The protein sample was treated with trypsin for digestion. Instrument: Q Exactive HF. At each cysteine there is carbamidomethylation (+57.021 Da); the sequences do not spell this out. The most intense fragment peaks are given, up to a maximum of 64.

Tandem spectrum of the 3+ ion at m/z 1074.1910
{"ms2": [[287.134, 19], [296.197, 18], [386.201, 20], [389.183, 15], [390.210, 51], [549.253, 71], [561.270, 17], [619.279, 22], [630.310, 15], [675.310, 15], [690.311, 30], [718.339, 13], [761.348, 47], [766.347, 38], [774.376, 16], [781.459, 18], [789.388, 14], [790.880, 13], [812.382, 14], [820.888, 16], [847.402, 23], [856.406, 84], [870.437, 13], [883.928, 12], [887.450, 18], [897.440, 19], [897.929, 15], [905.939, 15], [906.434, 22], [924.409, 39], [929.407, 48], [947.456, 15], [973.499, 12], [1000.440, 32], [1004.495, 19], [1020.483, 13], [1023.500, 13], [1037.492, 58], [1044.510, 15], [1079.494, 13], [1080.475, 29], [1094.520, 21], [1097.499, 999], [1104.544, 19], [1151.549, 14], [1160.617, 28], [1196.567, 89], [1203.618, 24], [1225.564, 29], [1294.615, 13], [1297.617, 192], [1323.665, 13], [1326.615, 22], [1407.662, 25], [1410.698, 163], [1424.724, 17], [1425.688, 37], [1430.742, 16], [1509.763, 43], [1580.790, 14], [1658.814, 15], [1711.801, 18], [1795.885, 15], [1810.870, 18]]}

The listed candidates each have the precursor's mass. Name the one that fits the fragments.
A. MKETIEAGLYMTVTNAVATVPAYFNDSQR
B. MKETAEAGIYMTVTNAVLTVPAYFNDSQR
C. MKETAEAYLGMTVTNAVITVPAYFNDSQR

Option: C; peptide: MKETAEAYLGMTVTNAVITVPAYFNDSQR.

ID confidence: very strong, 99%
Fragment matches: 390.210 y(3); 619.279 y(5); 766.347 y(6); 929.407 y(7); 1000.440 y(8); 1097.499 y(9); 549.253 y(9)^2; 1196.567 y(10); 1297.617 y(11); 1410.698 y(12); 1509.763 y(13); 1580.790 y(14); 1795.885 y(16); 389.183 b(3); 561.270 b(5); 690.311 b(6); 761.348 b(7); 924.409 b(8); 1037.492 b(9); 1094.520 b(10); 1225.564 b(11); 1326.615 b(12); 1425.688 b(13); 820.888 b(15)^2; 1711.801 b(16); 856.406 b(16)^2; 1810.870 b(17); 905.939 b(17)^2; 1079.494 y(9)-H2O; 1080.475 y(9)-NH3; 1407.662 b(13)-H2O; 812.382 b(15)-NH3^2; 847.402 b(16)-H2O^2; 1004.495 b(19)-NH3^2; 287.134 internal TNA; 386.201 internal VTNA; 906.434 b(17)^2 isotope